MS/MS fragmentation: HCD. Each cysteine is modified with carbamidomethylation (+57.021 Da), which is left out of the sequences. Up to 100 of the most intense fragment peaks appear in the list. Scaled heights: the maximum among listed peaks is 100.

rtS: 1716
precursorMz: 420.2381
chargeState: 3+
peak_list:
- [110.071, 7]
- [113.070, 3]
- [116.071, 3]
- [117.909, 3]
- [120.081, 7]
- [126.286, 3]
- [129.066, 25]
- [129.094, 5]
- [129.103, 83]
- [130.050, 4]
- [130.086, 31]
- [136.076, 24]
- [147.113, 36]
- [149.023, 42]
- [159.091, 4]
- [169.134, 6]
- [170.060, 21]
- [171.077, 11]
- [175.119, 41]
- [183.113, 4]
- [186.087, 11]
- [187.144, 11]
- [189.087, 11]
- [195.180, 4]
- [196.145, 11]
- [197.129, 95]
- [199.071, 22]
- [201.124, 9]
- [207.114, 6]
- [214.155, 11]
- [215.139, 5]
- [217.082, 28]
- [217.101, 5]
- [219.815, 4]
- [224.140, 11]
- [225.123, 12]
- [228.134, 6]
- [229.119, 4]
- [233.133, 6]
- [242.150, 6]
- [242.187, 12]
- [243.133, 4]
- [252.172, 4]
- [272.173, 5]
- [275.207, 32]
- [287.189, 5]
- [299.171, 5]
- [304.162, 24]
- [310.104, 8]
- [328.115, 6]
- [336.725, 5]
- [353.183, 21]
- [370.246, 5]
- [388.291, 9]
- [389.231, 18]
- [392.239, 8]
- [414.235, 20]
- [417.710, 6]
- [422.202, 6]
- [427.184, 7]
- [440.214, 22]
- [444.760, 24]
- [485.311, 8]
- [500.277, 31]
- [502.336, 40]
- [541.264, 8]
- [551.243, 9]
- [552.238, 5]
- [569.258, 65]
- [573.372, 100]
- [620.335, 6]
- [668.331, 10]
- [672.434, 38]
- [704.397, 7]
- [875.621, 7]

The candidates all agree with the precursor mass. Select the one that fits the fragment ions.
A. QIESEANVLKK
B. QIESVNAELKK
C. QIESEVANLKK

C = QIESEVANLKK. In terms of matched b and y ions, the counts are 7 for A, 5 for B and 10 for C.

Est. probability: 0.99
Fragment ions:
129.103 → y1-H2O
130.086 → y1-NH3
147.113 → y1
186.087 → internal-AN
189.087 → internal-ES-CO
199.071 → internal-ES-H2O
201.124 → internal-EV-CO
214.155 → a2
215.139 → internal-IE-CO
217.082 → internal-ES
224.140 → b2-H2O
225.123 → b2-NH3
228.134 → internal-NL
229.119 → internal-EV
242.150 → b2
242.187 → internal-LK
243.133 → internal-IE
275.207 → y2
287.189 → y5 2+
299.171 → internal-ANL
336.725 → y6 2+
353.183 → b3-H2O
388.291 → y3
392.239 → y7-H2O 2+
414.235 → precursor-H2O 3+
440.214 → b4-H2O
444.760 → y8 2+
485.311 → y4-NH3
500.277 → y9-H2O 2+
502.336 → y4
569.258 → b5-H2O
573.372 → y5
668.331 → b6-H2O
672.434 → y6